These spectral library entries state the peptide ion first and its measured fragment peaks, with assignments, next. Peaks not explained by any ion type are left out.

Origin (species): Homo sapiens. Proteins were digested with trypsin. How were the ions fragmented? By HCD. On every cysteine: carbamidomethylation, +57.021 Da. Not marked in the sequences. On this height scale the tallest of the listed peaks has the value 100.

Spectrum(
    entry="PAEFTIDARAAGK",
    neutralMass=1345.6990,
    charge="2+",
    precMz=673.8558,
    peak_list=[(102.055, 6, "E immonium"), (120.081, 4, "F immonium"), (129.102, 11, "y1-H2O+"), (130.086, 12, "y1-NH3+"), (141.102, 55, "a2+"), (147.113, 17, "y1+"), (169.097, 92, "b2+"), (201.087, 6, "internal AE"), (204.133, 11, "y2+"), (249.125, 8, "internal FT"), (270.146, 10, "a3+"), (277.120, 4, "internal EF"), (298.140, 100, "b3+"), (348.157, 4, "internal AEF"), (417.212, 21, "a4+"), (445.207, 16, "b4+"), (528.250, 10, "b5-H2O+"), (546.256, 13, "b5+"), (573.346, 37, "y6+"), (625.334, 10, "y12++"), (688.372, 37, "y7+"), (801.459, 33, "y8+"), (902.505, 72, "y9+"), (1049.573, 63, "y10+"), (1178.617, 51, "y11+"), (1249.654, 46, "y12+")]
)
Match probability: 99%

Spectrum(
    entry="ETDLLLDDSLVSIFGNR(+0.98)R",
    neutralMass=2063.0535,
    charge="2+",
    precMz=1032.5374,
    peak_list=[(175.119, 21, "y1+"), (227.175, 11, "internal LL"), (229.118, 13, "internal DL"), (328.114, 32, "b3-H2O+"), (330.166, 17, "internal TDL"), (342.202, 17, "internal DLL"), (346.124, 56, "b3+"), (431.213, 24, "a4+"), (441.198, 37, "b4-H2O+"), (443.251, 13, "internal TDLL"), (459.208, 56, "b4+"), (503.268, 40, "y4+"), (544.299, 18, "a5+"), (554.282, 31, "b5-H2O+"), (572.293, 48, "b5+"), (650.337, 67, "y5+"), (667.366, 12, "b6-H2O+"), (685.376, 14, "b6+"), (763.422, 23, "y6+"), (833.426, 15, "y7-NH3+"), (850.454, 100, "y7+"), (949.522, 50, "y8+"), (984.446, 13, "b9-H2O+"), (1002.460, 9, "b9+"), (1062.608, 19, "y9+"), (1149.637, 29, "y10+"), (1264.666, 32, "y11+"), (1362.665, 22, "y12-NH3+"), (1379.693, 66, "y12+"), (1475.749, 17, "y13-NH3+"), (1492.775, 55, "y13+"), (1605.862, 16, "y14+")]
)
Match probability: 95%